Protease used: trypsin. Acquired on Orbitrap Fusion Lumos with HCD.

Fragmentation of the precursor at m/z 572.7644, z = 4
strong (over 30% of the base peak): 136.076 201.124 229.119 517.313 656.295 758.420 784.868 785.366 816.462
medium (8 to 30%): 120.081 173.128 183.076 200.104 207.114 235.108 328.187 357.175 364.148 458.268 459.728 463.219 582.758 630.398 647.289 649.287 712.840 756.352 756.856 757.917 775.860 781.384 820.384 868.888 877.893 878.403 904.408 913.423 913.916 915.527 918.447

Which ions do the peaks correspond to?
781.384 -> y6, 918.447 -> y7 +H, 459.728 -> y7^2, 582.758 -> y9^2 +MD, 656.295 -> y10^2 +F, 712.840 -> y11^2 +I, 756.352 -> y12^2 +S, 784.868 -> y13^2 +G, 820.384 -> y14^2 +A, 877.893 -> y15^2 +D, 913.423 -> y16^2 +A, 235.108 -> b2 +YA, 364.148 -> b3 +E, 463.219 -> b4 +V, 649.287 -> b6 +AD, 878.403 -> b16^2, 647.289 -> y10-H2O^2, 775.860 -> y13-H2O^2, 868.888 -> y15-H2O^2, 904.408 -> y16-H2O^2, 207.114 -> a2, 173.128 -> int. SI-CO, 201.124 -> int. SI, 229.119 -> int. EV, 357.175 -> int. VADA, 120.081 -> imm. F, 136.076 -> imm. Y, 756.856 -> y12^2 M+1, 785.366 -> y13^2 M+1, 913.916 -> y16^2 M+1

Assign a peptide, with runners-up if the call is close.
#1 YAEVADAGSIFMDHFTDRDK: 99%

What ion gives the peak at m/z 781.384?
The signal at m/z 781.384 is annotated y6: the last 6 residues (FTDRDK), charge 1+.

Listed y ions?
y6, y7, y9, y10, y11, y12, y13, y14, y15 and y16.